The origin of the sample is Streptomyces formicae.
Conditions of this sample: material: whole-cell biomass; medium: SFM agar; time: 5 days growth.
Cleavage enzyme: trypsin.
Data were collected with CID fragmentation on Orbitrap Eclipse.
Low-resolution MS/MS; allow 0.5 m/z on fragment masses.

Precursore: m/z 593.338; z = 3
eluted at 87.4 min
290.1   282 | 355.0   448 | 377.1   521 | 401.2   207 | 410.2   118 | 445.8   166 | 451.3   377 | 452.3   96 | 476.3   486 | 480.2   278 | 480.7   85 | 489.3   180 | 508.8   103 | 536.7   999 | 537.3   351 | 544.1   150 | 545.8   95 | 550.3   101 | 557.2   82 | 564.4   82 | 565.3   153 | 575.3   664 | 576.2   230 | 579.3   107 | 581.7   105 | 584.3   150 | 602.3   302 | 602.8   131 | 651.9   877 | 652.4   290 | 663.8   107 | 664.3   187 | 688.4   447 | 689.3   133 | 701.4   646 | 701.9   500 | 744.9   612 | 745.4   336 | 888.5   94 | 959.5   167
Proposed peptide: [TMTpro]-DNATIASLLVVSDR
Certainty: 0.99
Molecular formula: C70[13C]7H133N19[15N]2O26; Calculated mass: 1776.9906 Da; Backbone bonds with an ion: 8 of 13; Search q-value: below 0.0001; Taxon: Streptomyces formicae
Peaks accounted for: 290.1 -> y2 | 377.1 -> y3 | 401.2 -> y7^2+ | 445.8 -> b6^2+ | 476.3 -> y4 | 480.2 -> y9^2+ or b7-H2O^2+ | 489.3 -> b7^2+ | 536.7 -> y10^2+ or b8-H2O^2+ | 545.8 -> b8^2+ | 557.2 -> y5-H2O | 575.3 -> y5 | 576.2 -> y5 13C | 602.3 -> b9^2+ | 651.9 -> b10^2+ | 688.4 -> y6 | 701.4 -> b11^2+ | 744.9 -> b12^2+ | 888.5 -> y8 | 959.5 -> y9